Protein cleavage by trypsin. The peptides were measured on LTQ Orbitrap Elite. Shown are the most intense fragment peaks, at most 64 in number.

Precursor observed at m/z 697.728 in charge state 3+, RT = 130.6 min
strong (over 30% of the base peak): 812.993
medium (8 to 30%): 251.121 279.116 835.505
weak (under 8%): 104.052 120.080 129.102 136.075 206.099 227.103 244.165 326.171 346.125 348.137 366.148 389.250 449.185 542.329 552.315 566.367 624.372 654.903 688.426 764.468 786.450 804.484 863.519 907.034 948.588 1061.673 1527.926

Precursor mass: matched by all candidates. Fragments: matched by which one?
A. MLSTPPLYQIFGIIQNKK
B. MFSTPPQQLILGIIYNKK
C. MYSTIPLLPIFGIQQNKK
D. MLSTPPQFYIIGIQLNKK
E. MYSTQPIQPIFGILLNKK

Select B (MFSTPPQQLILGIIYNKK). Series b and y, matched ions: 1 for A, 12 for B, 1 for C, 1 for D and 1 for E.

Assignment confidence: 99%
Fragment matches: 104.052 imm. M, 120.080 imm. F, 129.102 y1-18, 136.075 imm. Y, 251.121 a2, 279.116 b2, 348.137 b3-18, 366.148 b3, 389.250 y3, 449.185 b4-18, 552.315 y4, 764.468 y13^2, 804.484 y14-17^2, 812.993 y14^2, 835.505 y7, 863.519 y15^2, 907.034 y16^2, 948.588 y8, 1061.673 y9, 1527.926 y13